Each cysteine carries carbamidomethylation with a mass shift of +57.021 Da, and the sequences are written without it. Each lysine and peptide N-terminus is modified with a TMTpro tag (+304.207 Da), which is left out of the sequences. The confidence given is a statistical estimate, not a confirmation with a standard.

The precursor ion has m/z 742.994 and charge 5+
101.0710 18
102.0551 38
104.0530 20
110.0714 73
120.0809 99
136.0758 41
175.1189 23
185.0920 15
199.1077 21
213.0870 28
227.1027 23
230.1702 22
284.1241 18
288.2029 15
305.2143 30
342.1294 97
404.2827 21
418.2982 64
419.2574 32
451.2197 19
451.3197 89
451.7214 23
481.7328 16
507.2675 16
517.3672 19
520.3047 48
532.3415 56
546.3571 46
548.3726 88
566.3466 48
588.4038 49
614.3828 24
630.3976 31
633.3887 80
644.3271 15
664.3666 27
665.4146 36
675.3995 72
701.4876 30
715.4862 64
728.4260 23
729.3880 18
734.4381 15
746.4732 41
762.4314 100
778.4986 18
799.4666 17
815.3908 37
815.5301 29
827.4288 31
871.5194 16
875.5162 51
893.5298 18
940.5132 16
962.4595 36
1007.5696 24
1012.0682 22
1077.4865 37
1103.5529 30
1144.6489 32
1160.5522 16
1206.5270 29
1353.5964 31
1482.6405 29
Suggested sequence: LQESPEDMPAGQTPHTIVLFAHNDLVDK
Conf.: probable
Mods: only the fixed ones
Chemical formula: C152[13C]14H262N38[15N]4O51S
Calculated monoisotopic mass: 3709.9271 Da
Bonds covered: 12 of 27
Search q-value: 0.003
From protein: DNA replication licensing factor MCM4 (Mcm4, P49717)
Measured neutral mass: 3709.934 Da
Residues the ladder does not order: P5-D7, M8-T13, P14-H22
Labelled peaks: 101.0710 immonium Q, 102.0551 immonium E, 104.0530 immonium M, 110.0714 immonium H, 120.0809 immonium F, 305.2143 intact tag, 342.1294 int(PED), 418.2982 b1, 451.3197 y1, 546.3571 b2, 566.3466 y2, 665.4146 y3, 675.3995 b3, 734.4381 a4, 762.4314 b4, 778.4986 y4, 875.5162 y5-H2O, 893.5298 y5, 1007.5696 y6, 1012.0682 y15 2+, 1103.5529 b7

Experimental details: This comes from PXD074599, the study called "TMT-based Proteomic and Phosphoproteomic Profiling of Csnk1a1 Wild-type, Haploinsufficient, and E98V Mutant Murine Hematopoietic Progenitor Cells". Organism: Mus musculus. Conditions of this sample: material: hematopoietic progenitor cells; extract: total proteome; mixed genotypes: Csnk1a1 wild type, heterozygous floxed, haploinsufficient, E98V mutant; fraction: 28. Protease used: trypsin. Fragmentation was carried out by HCD, with Orbitrap Exploris 480 as the instrument.